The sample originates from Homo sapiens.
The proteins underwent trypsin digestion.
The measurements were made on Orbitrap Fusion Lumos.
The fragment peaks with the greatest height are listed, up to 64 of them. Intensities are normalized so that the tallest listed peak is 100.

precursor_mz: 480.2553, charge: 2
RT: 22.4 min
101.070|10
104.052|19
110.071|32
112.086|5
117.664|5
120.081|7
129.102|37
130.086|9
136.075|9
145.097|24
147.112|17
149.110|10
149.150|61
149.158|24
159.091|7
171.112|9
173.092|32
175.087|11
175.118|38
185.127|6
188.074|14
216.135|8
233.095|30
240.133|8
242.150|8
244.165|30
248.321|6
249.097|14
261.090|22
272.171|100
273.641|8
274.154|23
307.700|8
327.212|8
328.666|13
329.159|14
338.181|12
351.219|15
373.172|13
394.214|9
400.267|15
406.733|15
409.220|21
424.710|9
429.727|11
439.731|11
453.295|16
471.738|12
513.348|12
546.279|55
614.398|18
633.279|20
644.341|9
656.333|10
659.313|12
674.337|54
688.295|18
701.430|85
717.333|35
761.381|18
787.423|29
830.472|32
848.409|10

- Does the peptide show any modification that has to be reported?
  None to report.

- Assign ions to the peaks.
  101.070  Imm-Q
110.071  Imm-H
112.086  Imm-R-NH3
136.075  Imm-Y
145.097  a_2
173.092  b_2
175.118  y_1
273.641  y_4++
329.159  y_5-NH3++
338.181  y_2
394.214  y_6++
409.220  y_3
429.727  y_7++
471.738  precursor-NH3++
546.279  y_4
674.337  y_5
787.423  y_6

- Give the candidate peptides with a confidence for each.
  * TAIQHAYR: almost certain